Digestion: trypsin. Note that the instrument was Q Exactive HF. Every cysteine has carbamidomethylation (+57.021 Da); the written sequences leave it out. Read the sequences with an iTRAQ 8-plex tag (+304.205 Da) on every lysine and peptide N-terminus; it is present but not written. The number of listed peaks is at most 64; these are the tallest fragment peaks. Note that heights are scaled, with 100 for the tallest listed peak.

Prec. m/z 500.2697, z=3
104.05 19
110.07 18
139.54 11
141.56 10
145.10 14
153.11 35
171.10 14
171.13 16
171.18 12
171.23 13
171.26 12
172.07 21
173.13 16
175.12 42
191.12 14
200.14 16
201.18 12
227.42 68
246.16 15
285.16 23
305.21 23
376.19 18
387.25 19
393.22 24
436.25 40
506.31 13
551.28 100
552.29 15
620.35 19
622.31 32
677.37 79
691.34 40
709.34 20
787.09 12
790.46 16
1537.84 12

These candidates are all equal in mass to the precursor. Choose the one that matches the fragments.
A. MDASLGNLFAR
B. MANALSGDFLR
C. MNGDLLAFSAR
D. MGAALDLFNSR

A = MDASLGNLFAR.

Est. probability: 0.99
Interpreted peaks: 175.12 = y1, 246.16 = y2, 393.22 = y3, 506.31 = y4, 620.35 = y5, 677.37 = y6, 790.46 = y7, 436.25 = b1, 551.28 = b2, 622.31 = b3, 709.34 = b4, 376.19 = y3-17, 691.34 = b4-18, 172.07 = GN internal, 285.16 = LGN internal, 104.05 = imm. M